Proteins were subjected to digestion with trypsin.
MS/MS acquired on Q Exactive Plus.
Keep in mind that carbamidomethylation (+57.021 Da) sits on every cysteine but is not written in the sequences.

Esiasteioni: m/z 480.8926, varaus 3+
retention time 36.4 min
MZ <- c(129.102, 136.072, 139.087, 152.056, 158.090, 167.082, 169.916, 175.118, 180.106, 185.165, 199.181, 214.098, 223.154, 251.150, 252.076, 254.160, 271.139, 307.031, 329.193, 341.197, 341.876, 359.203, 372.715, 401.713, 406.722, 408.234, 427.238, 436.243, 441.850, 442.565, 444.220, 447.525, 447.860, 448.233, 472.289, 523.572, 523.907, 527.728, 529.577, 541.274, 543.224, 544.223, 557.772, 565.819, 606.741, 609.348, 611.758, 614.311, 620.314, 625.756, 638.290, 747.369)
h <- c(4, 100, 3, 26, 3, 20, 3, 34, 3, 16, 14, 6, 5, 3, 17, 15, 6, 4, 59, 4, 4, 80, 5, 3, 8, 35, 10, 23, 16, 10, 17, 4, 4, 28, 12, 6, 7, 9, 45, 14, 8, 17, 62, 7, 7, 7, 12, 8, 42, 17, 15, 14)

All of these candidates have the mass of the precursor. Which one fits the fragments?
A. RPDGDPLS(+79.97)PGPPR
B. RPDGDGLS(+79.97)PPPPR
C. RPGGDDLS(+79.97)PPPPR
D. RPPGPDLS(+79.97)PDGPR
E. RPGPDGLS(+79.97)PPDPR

Answer: D, RPPGPDLS(+79.97)PDGPR.

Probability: 99%
Fragment annotation: 158.09 -> y1-NH3; 175.12 -> y1; 214.10 -> y4-NH3^2; 254.16 -> b2; 271.14 -> y5^2; 329.19 -> y3; 401.71 -> b8-H3PO4^2; 408.23 -> b4; 444.22 -> y4; 448.23 -> prec-H3PO4^3; 541.27 -> y5; 620.31 -> b6